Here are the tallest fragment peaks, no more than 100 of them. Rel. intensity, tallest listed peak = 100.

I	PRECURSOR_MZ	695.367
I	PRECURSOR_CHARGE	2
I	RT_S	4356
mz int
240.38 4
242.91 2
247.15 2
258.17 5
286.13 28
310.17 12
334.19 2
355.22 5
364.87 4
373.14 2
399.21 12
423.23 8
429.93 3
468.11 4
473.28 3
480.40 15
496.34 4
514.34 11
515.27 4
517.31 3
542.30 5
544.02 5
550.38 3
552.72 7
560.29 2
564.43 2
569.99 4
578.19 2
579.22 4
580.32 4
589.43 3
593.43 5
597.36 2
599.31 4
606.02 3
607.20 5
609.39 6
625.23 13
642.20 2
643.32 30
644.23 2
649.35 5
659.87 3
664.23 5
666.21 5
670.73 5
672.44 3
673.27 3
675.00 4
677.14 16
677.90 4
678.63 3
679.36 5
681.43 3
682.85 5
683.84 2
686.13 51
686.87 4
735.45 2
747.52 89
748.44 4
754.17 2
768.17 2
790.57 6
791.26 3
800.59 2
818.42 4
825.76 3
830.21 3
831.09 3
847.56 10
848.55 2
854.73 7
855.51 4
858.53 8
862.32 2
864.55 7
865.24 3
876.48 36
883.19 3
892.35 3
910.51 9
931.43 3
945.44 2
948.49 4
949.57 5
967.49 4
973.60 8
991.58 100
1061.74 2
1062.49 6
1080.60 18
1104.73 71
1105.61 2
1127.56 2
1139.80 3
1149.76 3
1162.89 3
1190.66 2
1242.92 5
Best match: DGLLDEPGLGIYK (0.99)
Mods: none | Molecular formula: C63H100N14O21 | Theoretical neutral mass: 1388.7187 Da | Explained intensity: 67% | Protein match: Rhomboid-related protein 1 (Rhbdl1, G3V8M7) | Position in protein: 146-158 | Taxon: Rattus norvegicus
What each peak is: 258.17 (a3); 286.13 (b3); 310.17 (y2); 399.21 (b4); 423.23 (y3); 480.40 (y4); 514.34 (b5); 515.27 (b5 13C); 593.43 (y5); 625.23 (b6-18); 643.32 (b6); 644.23 (b6 13C); 686.13 (precursor-18^2); 747.52 (y7); 748.44 (y7 13C); 858.53 (y8-18); 876.48 (y8); 910.51 (b9); 949.57 (b10-18); 967.49 (b10); 973.60 (y9-18); 991.58 (y9); 1062.49 (b11-18); 1080.60 (b11); 1104.73 (y10); 1105.61 (y10 13C)

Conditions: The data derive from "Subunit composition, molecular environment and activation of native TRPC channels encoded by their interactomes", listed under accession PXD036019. Species in the dataset: Mus musculus and Rattus norvegicus. Conditions of this sample: material: brain plasma membrane-enriched fraction; extract: solubilised in ComplexioLyte CL-91. Protein cleavage by trypsin. For these spectra the fragmentation method was CID. Fragments were measured at unit resolution, so match them within 0.5 m/z.